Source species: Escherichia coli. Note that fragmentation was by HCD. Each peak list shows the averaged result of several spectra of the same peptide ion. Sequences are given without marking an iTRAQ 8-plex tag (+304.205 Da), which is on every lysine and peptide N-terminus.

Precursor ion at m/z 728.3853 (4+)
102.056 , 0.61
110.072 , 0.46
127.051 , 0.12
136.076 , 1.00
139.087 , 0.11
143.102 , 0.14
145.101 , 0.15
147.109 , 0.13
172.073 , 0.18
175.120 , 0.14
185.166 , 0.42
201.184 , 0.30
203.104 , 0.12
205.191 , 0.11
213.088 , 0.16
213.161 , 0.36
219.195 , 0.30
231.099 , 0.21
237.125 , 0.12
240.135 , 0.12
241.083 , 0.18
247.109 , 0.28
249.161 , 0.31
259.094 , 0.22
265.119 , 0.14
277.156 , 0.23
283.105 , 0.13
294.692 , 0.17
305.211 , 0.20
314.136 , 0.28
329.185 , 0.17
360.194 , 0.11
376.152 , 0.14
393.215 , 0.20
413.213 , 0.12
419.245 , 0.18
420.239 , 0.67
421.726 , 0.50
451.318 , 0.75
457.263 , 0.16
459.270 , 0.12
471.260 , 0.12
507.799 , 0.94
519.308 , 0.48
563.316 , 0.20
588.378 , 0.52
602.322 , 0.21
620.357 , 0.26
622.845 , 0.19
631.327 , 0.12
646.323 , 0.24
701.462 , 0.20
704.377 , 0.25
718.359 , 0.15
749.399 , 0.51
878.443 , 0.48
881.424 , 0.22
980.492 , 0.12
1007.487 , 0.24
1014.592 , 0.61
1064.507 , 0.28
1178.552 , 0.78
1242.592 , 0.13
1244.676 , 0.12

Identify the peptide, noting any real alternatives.
- DVTEEEGNIVIYTEPTDLHK (confidence 0.99)

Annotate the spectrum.
102.056 E immonium
110.072 H immonium
136.076 Y immonium
172.073 int GN
185.166 int IV-CO
203.104 int TE-CO
213.088 int TE-H2O
213.161 int IV
231.099 int TE
237.125 int YT-CO
241.083 int EE-H2O
247.109 int YT-H2O
249.161 int IY-CO
259.094 int EE
265.119 int YT
277.156 int IY
294.692 y2^2
305.211 whole tag
314.136 int PTD
420.239 b1
451.318 y1
459.270 y5^2
507.799 y6^2
519.308 b2
563.316 y7-H2O^2
588.378 y2
620.357 b3
622.845 y8^2
701.462 y3
704.377 y9^2
749.399 b4
878.443 b5
1007.487 b6
1014.592 y6
1064.507 b7
1178.552 b8
1244.676 y8

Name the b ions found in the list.
b1, b2, b3, b4, b5, b6, b7 and b8.